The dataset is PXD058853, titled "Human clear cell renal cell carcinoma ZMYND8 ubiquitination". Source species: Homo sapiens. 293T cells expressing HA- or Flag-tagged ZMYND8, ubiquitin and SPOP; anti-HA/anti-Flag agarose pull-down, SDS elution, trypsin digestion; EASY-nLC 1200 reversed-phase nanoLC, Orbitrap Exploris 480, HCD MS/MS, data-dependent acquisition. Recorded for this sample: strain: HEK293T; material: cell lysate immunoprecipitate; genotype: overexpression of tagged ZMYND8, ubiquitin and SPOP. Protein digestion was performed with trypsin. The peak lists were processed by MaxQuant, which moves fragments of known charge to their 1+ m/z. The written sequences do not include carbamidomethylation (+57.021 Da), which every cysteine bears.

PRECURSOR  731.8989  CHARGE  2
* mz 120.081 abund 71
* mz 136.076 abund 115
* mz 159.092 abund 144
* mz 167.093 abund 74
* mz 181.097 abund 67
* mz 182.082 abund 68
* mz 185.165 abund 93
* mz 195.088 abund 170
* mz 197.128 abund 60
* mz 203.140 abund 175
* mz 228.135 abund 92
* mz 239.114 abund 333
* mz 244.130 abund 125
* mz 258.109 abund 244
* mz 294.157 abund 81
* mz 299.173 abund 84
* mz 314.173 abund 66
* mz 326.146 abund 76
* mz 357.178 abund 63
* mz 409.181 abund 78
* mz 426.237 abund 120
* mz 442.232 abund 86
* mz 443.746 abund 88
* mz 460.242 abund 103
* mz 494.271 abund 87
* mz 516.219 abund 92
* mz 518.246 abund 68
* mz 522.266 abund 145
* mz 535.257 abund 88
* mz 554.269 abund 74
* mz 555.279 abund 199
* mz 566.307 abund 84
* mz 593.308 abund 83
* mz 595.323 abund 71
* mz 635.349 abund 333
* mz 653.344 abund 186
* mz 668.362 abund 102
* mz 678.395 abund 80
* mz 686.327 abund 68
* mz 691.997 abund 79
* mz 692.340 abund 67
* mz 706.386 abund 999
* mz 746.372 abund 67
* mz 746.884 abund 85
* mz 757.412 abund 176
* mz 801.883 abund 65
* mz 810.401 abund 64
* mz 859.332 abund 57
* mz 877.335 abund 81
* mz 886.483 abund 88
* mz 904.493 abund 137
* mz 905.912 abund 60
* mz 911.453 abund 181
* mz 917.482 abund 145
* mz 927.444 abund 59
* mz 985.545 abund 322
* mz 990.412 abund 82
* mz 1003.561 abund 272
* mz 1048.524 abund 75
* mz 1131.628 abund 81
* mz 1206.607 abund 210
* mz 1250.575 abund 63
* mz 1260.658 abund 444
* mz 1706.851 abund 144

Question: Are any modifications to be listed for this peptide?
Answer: Modifications to report: none.

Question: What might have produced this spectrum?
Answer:
- GHVDILAPTVQELA [0.99]

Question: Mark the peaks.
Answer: 706.386 (b7), 1260.658 (b12), 635.349 (b6), 985.545 (b10-H2O), 1003.561 (b10), 258.109 (int QE), 555.279 (int PTVQE), 757.412 (y7), 203.140 (y2), 195.088 (b2), 522.266 (b5), 904.493 (b9), 426.237 (int PTVQ), 460.242 (y4), 668.362 (int PTVQEL), 228.135 (int VQ), 886.483 (b9-H2O), 443.746 (b9-H2O²⁺), 494.271 (a5), 442.232 (y4-H2O), 566.307 (b11²⁺), 1131.628 (b11), 294.157 (b3), 678.395 (a7), 409.181 (b4), 167.093 (a2), 314.173 (y3-H2O), 357.178 (int VQE)